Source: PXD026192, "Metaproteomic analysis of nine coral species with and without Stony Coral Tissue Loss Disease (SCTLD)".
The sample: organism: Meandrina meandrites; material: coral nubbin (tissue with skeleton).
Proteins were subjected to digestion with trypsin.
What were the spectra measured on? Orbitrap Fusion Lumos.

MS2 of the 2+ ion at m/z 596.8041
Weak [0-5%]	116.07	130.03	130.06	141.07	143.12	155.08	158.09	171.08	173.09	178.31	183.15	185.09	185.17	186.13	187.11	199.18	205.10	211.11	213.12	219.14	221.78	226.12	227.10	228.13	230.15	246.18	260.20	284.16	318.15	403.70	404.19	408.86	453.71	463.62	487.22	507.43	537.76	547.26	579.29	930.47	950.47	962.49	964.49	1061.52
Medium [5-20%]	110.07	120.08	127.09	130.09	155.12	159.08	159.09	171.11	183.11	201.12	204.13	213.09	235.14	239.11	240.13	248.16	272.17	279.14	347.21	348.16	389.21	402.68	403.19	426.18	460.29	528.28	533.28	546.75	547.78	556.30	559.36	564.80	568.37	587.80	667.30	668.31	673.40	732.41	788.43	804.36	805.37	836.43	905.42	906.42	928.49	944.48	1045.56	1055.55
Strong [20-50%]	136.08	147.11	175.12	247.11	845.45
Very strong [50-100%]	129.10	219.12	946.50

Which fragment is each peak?
175.12: y1, 347.21: y3, 460.29: y4, 559.36: y5, 673.40: y6, 788.43: y7, 845.45: y8, 946.50: y9, 1045.56: y10, 247.11: b2, 348.16: b3, 158.09: y1-NH3, 928.49: y9-H2O, 183.11: b2-CH4SO, 284.16: b3-CH4SO, 219.12: a2, 564.80: precursor-CH4SO++, 587.80: precursor-H2O++

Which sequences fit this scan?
{"M[+15.9949]VTGDNVLTAR": 0.99}

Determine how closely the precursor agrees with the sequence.
Using the theoretical m/z of 596.8032, one obtains an error of +1.6 ppm.

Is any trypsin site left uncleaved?
Count: 0.

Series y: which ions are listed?
y1, y3, y4, y5, y6, y7, y8, y9 and y10.

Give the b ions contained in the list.
b2 and b3.